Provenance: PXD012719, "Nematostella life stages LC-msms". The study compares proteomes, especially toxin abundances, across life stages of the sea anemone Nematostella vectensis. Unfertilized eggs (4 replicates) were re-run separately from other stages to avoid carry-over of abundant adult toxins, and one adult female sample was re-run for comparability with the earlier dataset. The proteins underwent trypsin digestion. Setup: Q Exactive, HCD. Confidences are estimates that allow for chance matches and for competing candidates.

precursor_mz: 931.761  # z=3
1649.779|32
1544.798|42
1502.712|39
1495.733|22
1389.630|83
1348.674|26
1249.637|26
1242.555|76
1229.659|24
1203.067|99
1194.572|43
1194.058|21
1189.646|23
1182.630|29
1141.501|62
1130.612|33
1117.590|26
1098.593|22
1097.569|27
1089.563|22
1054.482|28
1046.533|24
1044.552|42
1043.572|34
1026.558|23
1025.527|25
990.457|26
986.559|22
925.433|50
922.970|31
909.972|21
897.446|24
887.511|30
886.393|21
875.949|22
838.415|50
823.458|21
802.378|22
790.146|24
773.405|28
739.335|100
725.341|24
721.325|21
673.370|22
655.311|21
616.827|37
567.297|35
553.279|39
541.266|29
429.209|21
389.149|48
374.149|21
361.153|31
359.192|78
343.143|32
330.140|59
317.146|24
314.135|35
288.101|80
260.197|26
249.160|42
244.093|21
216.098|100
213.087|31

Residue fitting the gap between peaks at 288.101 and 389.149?
Peak-to-peak difference 101.048; matches threonine (T), residue mass 101.048.

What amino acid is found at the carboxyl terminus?
Lysine (K).

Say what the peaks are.
y3 +PDK (359.192), y5 +GH (553.279), y7 +GE (739.335), y8 +V (838.415), y9 +S (925.433), y10 +E (1054.482), y11 +S (1141.501), y12 +T (1242.555), y13 +F (1389.630), y14 +L (1502.712), y15 +F (1649.779), y22++ (1203.067), y22+++ (802.378), b2 +(ac)-MN (288.101), b3 +T (389.149), y7-H2O (721.325), y22-H2O++ (1194.058), a3 (361.153), internal-PD (213.087), internal-NT (216.098), internal-GEG (244.093), internal-TPD (314.135), internal-NNT (330.140), internal-PDTLN (541.266)

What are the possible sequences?
(ac)-MNTPDTLNNTFLFTSESVGEGHPDK
Confidence in the match: confident
Other contenders: none in contention